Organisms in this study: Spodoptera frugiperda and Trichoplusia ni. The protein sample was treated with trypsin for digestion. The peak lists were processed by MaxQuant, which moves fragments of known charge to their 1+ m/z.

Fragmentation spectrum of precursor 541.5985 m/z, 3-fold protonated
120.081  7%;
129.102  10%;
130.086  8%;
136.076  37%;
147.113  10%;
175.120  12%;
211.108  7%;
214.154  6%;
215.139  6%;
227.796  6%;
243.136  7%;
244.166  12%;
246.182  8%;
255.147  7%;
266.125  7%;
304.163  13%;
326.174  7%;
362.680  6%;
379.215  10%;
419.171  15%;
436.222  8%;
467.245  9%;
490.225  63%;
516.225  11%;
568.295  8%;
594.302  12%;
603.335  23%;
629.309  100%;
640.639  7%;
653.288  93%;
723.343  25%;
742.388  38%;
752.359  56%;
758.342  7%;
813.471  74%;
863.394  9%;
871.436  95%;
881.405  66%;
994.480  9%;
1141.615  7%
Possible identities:
1. M(ox)RDPLIEVYGEER [99%]
Calculated mass: 1621.7770 Da; Mass error: -2.1 ppm; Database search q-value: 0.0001; Protein match: Valacyclovir hydrolase (LOC113496861, A0A7E5VUK6); Location: 179-191; Taxon: Trichoplusia ni; Order not shown by the fragments: M1-D3, G10-E11
Fragment assignments:
y1 +R: 175.12
y2 +E: 304.16
y4 +GE: 490.23
y5 +Y: 653.29
y6 +V: 752.36
y7 +E: 881.41
y8 +I: 994.48
b3 +M(ox)RD: 419.17
b4 +P: 516.23
b5 +L: 629.31
b6 +I: 742.39
b7 +E: 871.44
b7(2+): 436.22
y7-H2O: 863.39
y10-NH3(2+): 594.30
internal IE-CO: 215.14
internal IE: 243.14
internal DPL: 326.17
imm. Y: 136.08